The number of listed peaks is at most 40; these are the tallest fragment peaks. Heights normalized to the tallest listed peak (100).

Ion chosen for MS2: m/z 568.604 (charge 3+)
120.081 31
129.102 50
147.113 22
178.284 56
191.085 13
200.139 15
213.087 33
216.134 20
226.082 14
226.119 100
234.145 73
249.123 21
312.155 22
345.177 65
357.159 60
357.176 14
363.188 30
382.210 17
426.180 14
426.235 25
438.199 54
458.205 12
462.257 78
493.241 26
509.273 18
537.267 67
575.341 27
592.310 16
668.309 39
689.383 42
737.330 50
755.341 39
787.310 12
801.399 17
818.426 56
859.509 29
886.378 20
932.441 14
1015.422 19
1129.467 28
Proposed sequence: VPDPQMSMENLVESK (prob. 0.50); PVDPQMSMENLVESK (prob. 0.45)
These differ by one swap of neighbours.
Observed mass: 1702.790 Da
Interpreted peaks (best match): y1 at 147.113, y2 at 234.145, y3 at 363.188, y4 at 462.257, y5 at 575.341, y6 at 689.383, y7 at 818.426, b3 at 312.155, b5 at 537.267, b6 at 668.309, b7 at 755.341, b8 at 886.378, b9 at 1015.422, b10 at 1129.467, y1-H2O at 129.102, y2-H2O at 216.134, y3-H2O at 345.177, y7-NH3 at 801.399, y8-NH3 at 932.441, b7-H2O at 737.330, a5 at 509.273, int(PD) at 213.087, int(PQ) at 226.119, int(PQM) at 357.159, int(ENL) at 357.176, int(PDPQ) at 438.199

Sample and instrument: Sample species: Homo sapiens. enzyme=trypsin. Acquisition instrument: Orbitrap Fusion Lumos.